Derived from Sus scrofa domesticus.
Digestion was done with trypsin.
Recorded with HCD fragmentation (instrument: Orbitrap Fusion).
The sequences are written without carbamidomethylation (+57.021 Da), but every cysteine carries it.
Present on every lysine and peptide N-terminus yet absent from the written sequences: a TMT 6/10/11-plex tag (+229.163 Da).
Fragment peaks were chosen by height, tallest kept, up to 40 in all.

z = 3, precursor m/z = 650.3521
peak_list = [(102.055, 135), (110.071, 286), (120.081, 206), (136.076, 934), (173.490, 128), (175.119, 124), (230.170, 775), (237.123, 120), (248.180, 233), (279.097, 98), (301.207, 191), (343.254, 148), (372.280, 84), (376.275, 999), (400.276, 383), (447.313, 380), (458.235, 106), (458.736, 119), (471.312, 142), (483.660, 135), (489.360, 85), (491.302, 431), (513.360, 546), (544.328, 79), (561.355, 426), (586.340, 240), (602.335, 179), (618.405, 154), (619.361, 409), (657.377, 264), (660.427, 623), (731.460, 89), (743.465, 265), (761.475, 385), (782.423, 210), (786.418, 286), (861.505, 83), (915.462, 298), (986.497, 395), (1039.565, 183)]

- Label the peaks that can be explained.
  [(376.275, "y1 +K"), (491.302, "y2 +D"), (619.361, "y3 +Q"), (782.423, "y4 +Y"), (301.207, "b1 +A"), (400.276, "b2 +V"), (513.360, "b3 +L"), (660.427, "b4 +F"), (761.475, "b5 +T"), (1039.565, "b7 +YD"), (602.335, "y3-NH3"), (743.465, "b5-H2O"), (372.280, "a2"), (279.097, "YD internal"), (120.081, "imm(F)"), (136.076, "imm(Y)"), (230.170, "tag ion")]

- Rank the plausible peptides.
  AVLFTYDQYQDK
Confidence in the match: very high, 99%
Probably mixed in: LQDAEEAVEAVNAK/3 at m/z 649.03, with y2 447.313, b2 471.312, y3 561.355, b3 586.340, b4 657.377, y5 731.460, b5 786.418, b6 915.462, b7 986.497